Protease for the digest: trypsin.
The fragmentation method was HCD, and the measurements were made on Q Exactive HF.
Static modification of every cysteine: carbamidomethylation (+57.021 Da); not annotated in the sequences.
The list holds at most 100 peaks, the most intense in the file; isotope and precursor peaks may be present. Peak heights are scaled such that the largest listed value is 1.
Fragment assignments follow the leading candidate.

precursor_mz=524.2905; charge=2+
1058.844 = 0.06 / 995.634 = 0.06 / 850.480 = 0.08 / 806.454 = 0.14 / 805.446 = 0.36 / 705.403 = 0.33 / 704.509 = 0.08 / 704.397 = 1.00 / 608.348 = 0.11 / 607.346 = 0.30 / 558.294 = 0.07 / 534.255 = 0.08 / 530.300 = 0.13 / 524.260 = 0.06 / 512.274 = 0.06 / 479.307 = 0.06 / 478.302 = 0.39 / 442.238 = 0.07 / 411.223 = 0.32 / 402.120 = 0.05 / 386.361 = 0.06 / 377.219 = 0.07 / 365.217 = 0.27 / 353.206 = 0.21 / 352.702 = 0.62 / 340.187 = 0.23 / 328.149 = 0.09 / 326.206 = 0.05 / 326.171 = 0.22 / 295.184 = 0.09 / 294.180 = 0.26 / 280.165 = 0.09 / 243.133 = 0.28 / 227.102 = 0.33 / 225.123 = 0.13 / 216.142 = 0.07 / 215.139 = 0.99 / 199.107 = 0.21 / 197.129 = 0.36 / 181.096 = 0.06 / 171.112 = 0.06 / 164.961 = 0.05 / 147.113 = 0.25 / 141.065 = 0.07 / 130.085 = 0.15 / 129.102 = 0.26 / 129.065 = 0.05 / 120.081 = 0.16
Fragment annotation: 704.397 is y6; 215.139 is a2; 352.702 is y6^2; 478.302 is y4; 805.446 is y7; 705.403 is y6 iso1; 227.102 is internal PE; 411.223 is internal PELA; 607.346 is y5; 243.133 is b2; 365.217 is y3; 129.102 is y1-H2O; 294.180 is y2; 147.113 is y1; 340.187 is internal PEL; 326.171 is b3-H2O; 353.206 is y6^2 iso1; 199.107 is internal TP; 120.081 is immonium F; 130.085 is y1-NH3; 806.454 is y7 iso1; 225.123 is b2-H2O; 608.348 is y5 iso1; 295.184 is y2 iso1; 328.149 is internal TPE; 558.294 is internal PELAF; 216.142 is a2 iso1; 479.307 is y4 iso1; 181.096 is internal TP-H2O; 171.112 is internal TP-CO
Match: ELTPELAFK [0.99]
Elemental formula: C49H78N10O15
Precursor mass error: +1.6 ppm
Bonds covered: 7 of 8
Residues whose order the peaks leave open: E1-L2